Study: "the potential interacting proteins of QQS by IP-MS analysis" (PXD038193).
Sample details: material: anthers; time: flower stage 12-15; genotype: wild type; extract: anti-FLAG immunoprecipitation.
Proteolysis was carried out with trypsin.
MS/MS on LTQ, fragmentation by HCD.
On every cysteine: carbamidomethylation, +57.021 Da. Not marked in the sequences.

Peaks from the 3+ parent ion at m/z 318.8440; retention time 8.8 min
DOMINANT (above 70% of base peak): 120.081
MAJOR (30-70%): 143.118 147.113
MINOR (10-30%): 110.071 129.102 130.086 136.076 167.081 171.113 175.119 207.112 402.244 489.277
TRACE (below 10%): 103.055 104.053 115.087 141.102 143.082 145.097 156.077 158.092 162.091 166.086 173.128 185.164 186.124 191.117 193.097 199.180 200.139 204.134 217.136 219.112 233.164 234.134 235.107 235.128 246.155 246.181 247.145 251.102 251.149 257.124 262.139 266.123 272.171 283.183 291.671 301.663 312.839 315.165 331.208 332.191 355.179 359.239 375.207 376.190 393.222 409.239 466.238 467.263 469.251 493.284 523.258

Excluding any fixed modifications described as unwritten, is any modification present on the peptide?
No modifications to list.

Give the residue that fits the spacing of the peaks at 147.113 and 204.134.
A residue mass of 57.021, that of glycine (G), matches the observed gap of 57.021.

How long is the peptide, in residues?
Residue count: 8.

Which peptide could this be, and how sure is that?
* QMLIHQGK (prob. 99%)

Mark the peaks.
147.113: y1; 204.134: y2; 332.191: y3; 469.251: y4; 235.128: y4^2+; 291.671: y5^2+; 129.102: y1-H2O; 130.086: y1-NH3; 186.124: y2-H2O; 315.165: y3-NH3; 355.179: b3-H2O; 312.839: prec-H2O^3+; 104.053: immonium M; 110.071: immonium H

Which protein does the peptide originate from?
Ubiquitin receptor RAD23c (RAD23C, Q84L31), residues 44 to 51; the same sequence is also encoded elsewhere (other genes: 5).

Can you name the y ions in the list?
y1, y2, y3, y4 and y5.

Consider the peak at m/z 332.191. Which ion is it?
The ion observed at m/z 332.191 is y3. It represents the last 3 residues (QGK), charge 1+.